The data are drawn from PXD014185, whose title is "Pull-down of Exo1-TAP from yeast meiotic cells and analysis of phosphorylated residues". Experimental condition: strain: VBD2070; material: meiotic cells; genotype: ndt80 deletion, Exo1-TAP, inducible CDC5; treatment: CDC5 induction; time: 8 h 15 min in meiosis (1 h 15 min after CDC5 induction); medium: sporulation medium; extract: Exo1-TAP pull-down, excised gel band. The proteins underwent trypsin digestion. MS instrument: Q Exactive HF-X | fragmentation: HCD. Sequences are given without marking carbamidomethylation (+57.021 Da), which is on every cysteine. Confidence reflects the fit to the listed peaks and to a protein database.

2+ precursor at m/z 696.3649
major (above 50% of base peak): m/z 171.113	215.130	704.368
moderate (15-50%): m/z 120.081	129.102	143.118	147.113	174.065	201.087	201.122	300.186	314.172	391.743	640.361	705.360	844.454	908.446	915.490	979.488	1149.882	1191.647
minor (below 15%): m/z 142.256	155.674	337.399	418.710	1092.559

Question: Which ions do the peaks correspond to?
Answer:
147.113: y1+ +K
704.368: y6+
908.446: y8+ +GF
979.488: y9+ +A
1092.559: y10+ +L
171.113: b2+ +VA
129.102: y1-H2O+
640.361: y6-CH4SO+
844.454: y8-CH4SO+
915.490: y9-CH4SO+
143.118: a2+
201.087: AE internal
314.172: AEL internal
120.081: F immonium

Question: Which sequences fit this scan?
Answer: VAELAGFPM[Oxidation]EALK
Probability: 99%

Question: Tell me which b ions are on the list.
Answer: b2.

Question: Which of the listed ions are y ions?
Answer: y1, y6, y8, y9 and y10.